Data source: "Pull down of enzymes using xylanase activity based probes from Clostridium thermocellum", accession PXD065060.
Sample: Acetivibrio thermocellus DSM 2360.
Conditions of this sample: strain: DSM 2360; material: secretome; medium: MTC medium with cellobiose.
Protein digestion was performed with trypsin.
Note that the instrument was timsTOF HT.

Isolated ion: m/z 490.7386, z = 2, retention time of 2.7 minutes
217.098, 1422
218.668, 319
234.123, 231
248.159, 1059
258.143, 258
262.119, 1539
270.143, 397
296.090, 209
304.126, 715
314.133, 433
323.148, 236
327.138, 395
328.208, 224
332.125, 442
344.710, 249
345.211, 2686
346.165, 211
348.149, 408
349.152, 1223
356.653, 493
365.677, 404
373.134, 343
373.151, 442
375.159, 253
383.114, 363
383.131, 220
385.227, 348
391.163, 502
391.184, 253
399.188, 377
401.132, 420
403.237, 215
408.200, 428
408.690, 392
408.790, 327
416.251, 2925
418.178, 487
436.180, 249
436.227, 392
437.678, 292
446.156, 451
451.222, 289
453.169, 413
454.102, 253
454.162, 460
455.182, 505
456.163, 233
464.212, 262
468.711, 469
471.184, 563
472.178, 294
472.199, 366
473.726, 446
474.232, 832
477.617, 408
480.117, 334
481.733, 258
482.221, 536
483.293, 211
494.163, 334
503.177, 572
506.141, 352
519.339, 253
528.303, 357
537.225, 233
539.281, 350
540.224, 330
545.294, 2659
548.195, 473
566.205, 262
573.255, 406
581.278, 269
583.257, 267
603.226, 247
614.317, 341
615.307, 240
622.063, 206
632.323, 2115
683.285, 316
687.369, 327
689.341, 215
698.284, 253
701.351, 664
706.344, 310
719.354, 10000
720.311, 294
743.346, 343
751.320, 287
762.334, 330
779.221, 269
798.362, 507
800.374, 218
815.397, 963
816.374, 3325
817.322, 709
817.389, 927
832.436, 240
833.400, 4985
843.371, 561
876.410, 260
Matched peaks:
y2 +TK	248.159
y3 +P	345.211
y4 +A	416.251
y5 +E	545.294
y6 +S	632.323
y7 +S	719.354
y8 +N	833.400
b2 +FN	262.119
b3 +S	349.152
b4 +S	436.180
y6-H2O	614.317
y6-NH3	615.307
y7-H2O	701.351
y8-H2O	815.397
y8-NH3	816.374
y8-H2O++	408.200
y8-NH3++	408.690
b3-NH3	332.125
b4-H2O	418.178
b5-NH3	548.195
b8-NH3	817.322
a2	234.123
precursor-H2O++	481.733
precursor-NH3++	482.221
APT internal	270.143
EAPT internal	399.188
Call: FNSSEAPTK
Estimated confidence: almost certain, 99%
Runners-up: none in contention
Precursor error: +1.6 ppm
Protein match: Aldehyde-alcohol dehydrogenase (Cthe_0423, A3DCI2)
Residues: 758-766
Organism: Acetivibrio thermocellus
Neutral mass: 979.463 Da
Residues whose order the peaks leave open: T8-K9